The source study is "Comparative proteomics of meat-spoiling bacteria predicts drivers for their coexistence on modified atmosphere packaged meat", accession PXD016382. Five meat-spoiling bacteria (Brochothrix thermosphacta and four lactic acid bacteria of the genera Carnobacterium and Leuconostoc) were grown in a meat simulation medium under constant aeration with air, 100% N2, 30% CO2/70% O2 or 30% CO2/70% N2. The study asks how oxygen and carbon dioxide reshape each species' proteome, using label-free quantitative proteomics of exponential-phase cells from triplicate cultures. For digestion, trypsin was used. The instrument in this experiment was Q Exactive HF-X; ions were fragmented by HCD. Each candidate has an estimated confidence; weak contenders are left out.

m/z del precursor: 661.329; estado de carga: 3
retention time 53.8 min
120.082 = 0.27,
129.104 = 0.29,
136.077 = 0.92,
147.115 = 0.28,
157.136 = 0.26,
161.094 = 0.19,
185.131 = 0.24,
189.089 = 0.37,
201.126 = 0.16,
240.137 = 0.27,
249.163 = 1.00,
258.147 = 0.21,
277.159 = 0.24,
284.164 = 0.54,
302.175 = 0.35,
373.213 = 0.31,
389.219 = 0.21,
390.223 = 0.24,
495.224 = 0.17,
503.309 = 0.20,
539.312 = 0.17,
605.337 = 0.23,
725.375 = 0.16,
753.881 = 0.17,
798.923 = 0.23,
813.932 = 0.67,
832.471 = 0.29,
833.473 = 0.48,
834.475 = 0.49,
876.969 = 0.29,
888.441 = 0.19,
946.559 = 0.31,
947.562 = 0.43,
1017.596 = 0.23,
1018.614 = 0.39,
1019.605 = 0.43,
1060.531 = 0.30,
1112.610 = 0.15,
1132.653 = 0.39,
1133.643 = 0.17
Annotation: [(539.312, "y4"), (725.375, "y6 +AD"), (888.441, "y7 +Y"), (1060.531, "y9 +TA"), (753.881, "y13^2"), (258.147, "b3 +GSL"), (240.137, "b3-H2O"), (120.082, "F immonium"), (136.077, "Y immonium")]
Sequence: GSLAM[+15.9949]FEAVTAYADHLNR (confidence 90%)
Molecular formula: C86H132N24O28S; Explained intensity: 21%; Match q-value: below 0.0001; Residues the ladder does not order: G1-L3, A4-M5, F6-V9, T10-A11, A13-D14, H15-R18